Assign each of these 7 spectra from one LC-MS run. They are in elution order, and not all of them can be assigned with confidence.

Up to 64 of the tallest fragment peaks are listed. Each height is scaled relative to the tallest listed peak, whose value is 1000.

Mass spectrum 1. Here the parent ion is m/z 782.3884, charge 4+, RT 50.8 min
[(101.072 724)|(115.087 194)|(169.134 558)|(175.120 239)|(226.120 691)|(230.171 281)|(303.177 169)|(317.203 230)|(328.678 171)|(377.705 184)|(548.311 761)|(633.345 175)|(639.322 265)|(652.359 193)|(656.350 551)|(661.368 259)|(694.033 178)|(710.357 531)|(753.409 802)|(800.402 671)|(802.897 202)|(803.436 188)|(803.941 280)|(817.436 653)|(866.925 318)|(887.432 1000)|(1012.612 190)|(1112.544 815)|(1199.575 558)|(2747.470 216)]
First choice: (tmt)-SPSQQRLS(ph)PQGQQPVSPQSGSPQQQR - likely; (tmt)-SPS(ph)QQRLSPQGQQPVSPQSGSPQQQR - unlikely
The site of the modification is ambiguous.
Organism: Mus musculus
Marked peaks for the leading candidate: 175.120 = y1+, 303.177 = y2+, 656.350 = y5+, 328.678 = y5++, 800.402 = y7+, 887.432 = y8+, 1112.544 = y10+, 1199.575 = y11+, 317.203 = b1+, 639.322 = y5-NH3+, 548.311 = b8-H3PO4++, 753.409 = b12-H3PO4++, 817.436 = b13-H3PO4++, 226.120 = int(PQ), 101.072 = imm. Q, 230.171 = cleaved tag

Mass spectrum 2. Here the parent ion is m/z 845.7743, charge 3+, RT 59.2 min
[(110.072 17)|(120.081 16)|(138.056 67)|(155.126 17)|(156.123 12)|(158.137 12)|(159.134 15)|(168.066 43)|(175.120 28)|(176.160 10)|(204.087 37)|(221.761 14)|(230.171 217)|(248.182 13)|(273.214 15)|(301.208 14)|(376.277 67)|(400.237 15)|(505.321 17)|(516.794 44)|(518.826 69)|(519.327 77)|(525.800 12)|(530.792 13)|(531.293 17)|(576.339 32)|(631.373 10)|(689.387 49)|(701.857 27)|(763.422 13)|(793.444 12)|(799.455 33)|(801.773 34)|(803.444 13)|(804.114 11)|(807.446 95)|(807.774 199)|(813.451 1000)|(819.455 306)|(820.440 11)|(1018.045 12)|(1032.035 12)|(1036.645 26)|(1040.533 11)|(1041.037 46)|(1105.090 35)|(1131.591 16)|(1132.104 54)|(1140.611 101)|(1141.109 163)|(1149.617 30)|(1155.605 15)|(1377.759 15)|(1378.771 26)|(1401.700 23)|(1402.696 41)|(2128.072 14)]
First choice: (tmt)-ASSRVS(ph)GGFPEDSSK(tmt)EK(tmt) - probable
Matched intensity: 21% | Backbone bonds with an ion: 7 of 16 | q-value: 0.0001 | Organism: Mus musculus | Residues whose order the peaks leave open: S2-R4, V5-F9, P10-E11, S13-K15
Marked peaks: 376.277 = y1+, 505.321 = y2+, 1036.645 = y5+, 518.826 = y5++, 576.339 = y6++, 1377.759 = y8+, 689.387 = y8++, 301.208 = b1+, 631.373 = b4+, 400.237 = b6-H3PO4++, 530.792 = b9-H3PO4++, 1401.700 = b12-H3PO4+, 273.214 = a1+, 120.081 = imm. F, 230.171 = cleaved tag, 519.327 = y5++ M+1, 531.293 = b9-H3PO4++ M+1

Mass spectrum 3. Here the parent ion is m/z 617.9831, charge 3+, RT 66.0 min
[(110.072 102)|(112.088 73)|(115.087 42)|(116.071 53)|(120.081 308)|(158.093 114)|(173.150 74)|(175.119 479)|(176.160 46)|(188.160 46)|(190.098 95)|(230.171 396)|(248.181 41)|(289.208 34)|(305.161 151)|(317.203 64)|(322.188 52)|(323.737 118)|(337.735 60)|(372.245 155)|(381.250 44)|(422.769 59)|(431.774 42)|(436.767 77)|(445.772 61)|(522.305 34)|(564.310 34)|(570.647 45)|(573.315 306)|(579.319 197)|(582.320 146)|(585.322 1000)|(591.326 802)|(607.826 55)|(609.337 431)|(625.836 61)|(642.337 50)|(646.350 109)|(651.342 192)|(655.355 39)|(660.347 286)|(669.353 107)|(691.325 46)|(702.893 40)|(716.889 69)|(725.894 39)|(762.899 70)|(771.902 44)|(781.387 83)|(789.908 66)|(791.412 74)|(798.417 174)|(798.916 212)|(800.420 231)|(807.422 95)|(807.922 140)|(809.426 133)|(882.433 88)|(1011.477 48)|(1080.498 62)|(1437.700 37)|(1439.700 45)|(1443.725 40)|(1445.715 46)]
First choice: (tmt)-SK(tmt)S(ph)ETGDSSIFR - confident
Matched intensity: 60% | Backbone bonds with an ion: 9 of 11 | Organism: Mus musculus | Residues whose order the peaks leave open: G6-D7, S9-I10
Marked peaks: 175.119 = y1+, 322.188 = y2+, 522.305 = y4+, 609.337 = y5+, 781.387 = y7+, 882.433 = y8+, 1011.477 = y9+, 317.203 = b1+, 337.735 = b2++, 158.093 = y1-NH3+, 305.161 = y2-NH3+, 591.326 = y5-H2O+, 1080.498 = y10-H3PO4+, 372.245 = b3-H3PO4++, 436.767 = b4-H3PO4++, 573.315 = b7-H3PO4++, 660.347 = b9-H3PO4++, 716.889 = b10-H3PO4++, 289.208 = a1+, 585.322 = precursor-H3PO4+++, 112.088 = imm. R-NH3, 120.081 = imm. F, 230.171 = cleaved tag

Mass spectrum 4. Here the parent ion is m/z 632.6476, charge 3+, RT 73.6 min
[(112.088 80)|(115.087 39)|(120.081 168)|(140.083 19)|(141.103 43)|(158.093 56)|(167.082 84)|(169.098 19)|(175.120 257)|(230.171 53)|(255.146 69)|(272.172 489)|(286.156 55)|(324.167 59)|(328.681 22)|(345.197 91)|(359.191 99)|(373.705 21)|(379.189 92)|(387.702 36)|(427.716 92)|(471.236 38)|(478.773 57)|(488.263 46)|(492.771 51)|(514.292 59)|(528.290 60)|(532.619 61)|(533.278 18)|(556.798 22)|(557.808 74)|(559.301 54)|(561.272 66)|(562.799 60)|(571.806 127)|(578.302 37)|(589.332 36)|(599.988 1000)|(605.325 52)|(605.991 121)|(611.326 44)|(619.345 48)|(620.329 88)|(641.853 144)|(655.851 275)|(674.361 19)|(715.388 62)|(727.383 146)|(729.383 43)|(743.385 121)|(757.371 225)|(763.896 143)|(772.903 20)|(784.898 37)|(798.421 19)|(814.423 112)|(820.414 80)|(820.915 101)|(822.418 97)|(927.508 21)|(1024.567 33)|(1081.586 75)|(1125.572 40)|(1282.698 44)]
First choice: (tmt)-DSERGPLASPAFS(ph)PR - confident
Matched intensity: 76% | Backbone bonds with an ion: 12 of 14 | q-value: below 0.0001 | Organism: Mus musculus | Residues whose order the peaks leave open: S2-E3, P6-L7
Marked peaks: 175.120 = y1+, 272.172 = y2+, 345.197 = b1+, 561.272 = b3+, 359.191 = b4++, 387.702 = b5++, 492.771 = b7++, 528.290 = b8++, 571.806 = b9++, 620.329 = b10++, 655.851 = b11++, 729.383 = b12++, 158.093 = y1-NH3+, 255.146 = y2-NH3+, 488.263 = y4-H3PO4+, 559.301 = y5-H3PO4+, 328.681 = y6-H3PO4++, 743.385 = y7-H3PO4+, 814.423 = y8-H3PO4+, 927.508 = y9-H3PO4+, 1024.567 = y10-H3PO4+, 1081.586 = y11-H3PO4+, 619.345 = y12-H3PO4++, 727.383 = y14-H3PO4++, 757.371 = b5-NH3+, 379.189 = b5-NH3++, 427.716 = b6-NH3++, 1125.572 = b9-NH3+, 562.799 = b9-H2O++, 611.326 = b10-H2O++, 763.896 = b13-H3PO4++, 533.278 = a3+, 599.988 = precursor-H3PO4+++, 141.103 = int(PA-CO), 169.098 = int(PA), 112.088 = imm. R-NH3, 120.081 = imm. F, 230.171 = cleaved tag

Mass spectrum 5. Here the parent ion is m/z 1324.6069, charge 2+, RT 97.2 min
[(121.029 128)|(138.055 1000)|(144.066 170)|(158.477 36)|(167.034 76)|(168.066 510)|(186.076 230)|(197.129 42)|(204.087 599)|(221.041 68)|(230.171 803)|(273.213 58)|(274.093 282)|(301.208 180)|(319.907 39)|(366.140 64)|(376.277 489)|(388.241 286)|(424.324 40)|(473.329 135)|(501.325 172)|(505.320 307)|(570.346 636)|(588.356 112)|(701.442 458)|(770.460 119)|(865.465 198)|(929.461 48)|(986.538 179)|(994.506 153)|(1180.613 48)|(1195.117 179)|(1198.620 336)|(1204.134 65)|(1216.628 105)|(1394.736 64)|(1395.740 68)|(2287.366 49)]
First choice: (tmt)-ASLS(ph)PM(ox)DEPVPDSES(ph)PVEK(tmt) - probable
Matched intensity: 51% | Backbone bonds with an ion: 6 of 18 | Organism: Mus musculus | Residues whose order the peaks leave open: S4-S15, P16-V17
Marked peaks: 376.277 = y1+, 505.320 = y2+, 701.442 = y4+, 301.208 = b1+, 388.241 = b2+, 501.325 = b3+, 770.460 = y5-H3PO4+, 986.538 = y7-H3PO4+, 1198.620 = y9-H3PO4+, 1394.736 = y11-H3PO4+, 570.346 = b4-H3PO4+, 929.461 = b7-H3PO4+, 273.213 = a1+, 473.329 = a3+, 197.129 = int(PV), 230.171 = cleaved tag, 1395.740 = y11-H3PO4+ M+1

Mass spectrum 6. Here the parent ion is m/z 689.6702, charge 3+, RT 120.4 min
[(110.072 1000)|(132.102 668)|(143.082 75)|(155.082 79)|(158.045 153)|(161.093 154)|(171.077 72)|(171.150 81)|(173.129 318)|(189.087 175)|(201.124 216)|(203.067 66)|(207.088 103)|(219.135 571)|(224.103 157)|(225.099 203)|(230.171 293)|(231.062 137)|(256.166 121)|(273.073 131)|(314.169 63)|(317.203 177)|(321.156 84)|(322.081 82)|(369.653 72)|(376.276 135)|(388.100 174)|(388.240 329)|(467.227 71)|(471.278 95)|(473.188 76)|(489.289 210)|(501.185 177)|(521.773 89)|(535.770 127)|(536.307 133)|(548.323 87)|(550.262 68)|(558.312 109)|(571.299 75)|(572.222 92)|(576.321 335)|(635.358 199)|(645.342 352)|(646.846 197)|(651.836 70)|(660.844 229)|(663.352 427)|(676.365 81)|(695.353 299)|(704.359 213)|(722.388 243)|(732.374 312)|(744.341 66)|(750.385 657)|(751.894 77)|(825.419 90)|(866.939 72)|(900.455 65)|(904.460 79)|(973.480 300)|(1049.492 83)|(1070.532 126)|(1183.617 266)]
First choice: (tmt)-SATSSSPGS(ph)PIHSLETSL - confident
Matched intensity: 71% | Backbone bonds with an ion: 9 of 17 | Residues whose order the peaks leave open: P7-G8, S9-T16
Marked peaks: 132.102 = y1+, 219.135 = y2+, 317.203 = b1+, 388.240 = b2+, 489.289 = b3+, 576.321 = b4+, 663.352 = b5+, 750.385 = b6+, 904.460 = b8+, 201.124 = y2-H2O+, 471.278 = b3-H2O+, 558.312 = b4-H2O+, 645.342 = b5-H2O+, 732.374 = b6-H2O+, 973.480 = b9-H3PO4+, 1070.532 = b10-H3PO4+, 1183.617 = b11-H3PO4+, 660.844 = b12-H3PO4++, 704.359 = b13-H3PO4++, 744.341 = b13-H2O++, 825.419 = b15-H3PO4++, 548.323 = a4+, 635.358 = a5+, 722.388 = a6+, 155.082 = int(PG), 161.093 = int(TS-CO), 171.077 = int(TS-H2O), 189.087 = int(TS), 207.088 = int(HS-H2O), 225.099 = int(HS), 322.081 = int(PGS(ph)), 467.227 = int(HSLE), 110.072 = imm. H, 230.171 = cleaved tag

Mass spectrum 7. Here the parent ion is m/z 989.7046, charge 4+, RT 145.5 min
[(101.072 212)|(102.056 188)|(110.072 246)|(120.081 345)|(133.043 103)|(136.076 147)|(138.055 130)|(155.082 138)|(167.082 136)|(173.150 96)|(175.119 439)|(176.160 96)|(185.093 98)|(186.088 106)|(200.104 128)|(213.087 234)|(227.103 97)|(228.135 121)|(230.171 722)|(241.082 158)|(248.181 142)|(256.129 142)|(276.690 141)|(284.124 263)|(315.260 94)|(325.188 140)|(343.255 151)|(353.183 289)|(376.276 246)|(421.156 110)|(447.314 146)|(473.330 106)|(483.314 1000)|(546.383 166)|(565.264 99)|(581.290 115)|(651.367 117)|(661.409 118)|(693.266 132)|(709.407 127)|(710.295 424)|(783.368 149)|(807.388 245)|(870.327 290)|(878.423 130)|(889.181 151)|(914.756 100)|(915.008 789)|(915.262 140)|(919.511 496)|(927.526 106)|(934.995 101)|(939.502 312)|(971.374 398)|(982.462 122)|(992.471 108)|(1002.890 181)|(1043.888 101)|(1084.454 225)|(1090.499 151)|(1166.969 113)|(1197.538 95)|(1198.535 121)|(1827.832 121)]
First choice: (tmt)-LGT(ph)PEANGQEENDLPPGTPDAFAQLLTC(cam)PYC(cam)DR - probable
Matched intensity: 52% | Backbone bonds with an ion: 11 of 32 | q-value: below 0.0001 | Organism: Mus musculus | Residues whose order the peaks leave open: G2-T3, P4-E5, G8-Q24, P29-D32
Marked peaks: 175.119 = y1+, 710.295 = y5+, 870.327 = y6+, 971.374 = y7+, 1084.454 = y8+, 1197.538 = y9+, 343.255 = b1+, 581.290 = b3+, 807.388 = b5+, 878.423 = b6+, 992.471 = b7+, 693.266 = y5-NH3+, 483.314 = b3-H3PO4+, 709.407 = b5-H3PO4+, 315.260 = a1+, 256.129 = int(PGT), 284.124 = int(PDA), 353.183 = int(PPGT), 421.156 = int(C(cam)PY), 565.264 = int(PPGTPD), 101.072 = imm. Q, 102.056 = imm. E, 120.081 = imm. F, 133.043 = imm. C(cam), 136.076 = imm. Y, 230.171 = cleaved tag, 1198.535 = y9+ M+1

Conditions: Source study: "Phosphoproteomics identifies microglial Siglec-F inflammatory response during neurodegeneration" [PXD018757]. The biological material was derived from Mus musculus. Conditions of this sample: method: TMT labelled, phosphopeptide enrichment, LC-MS/MS. The proteins underwent trypsin digestion. Dissociation method: HCD.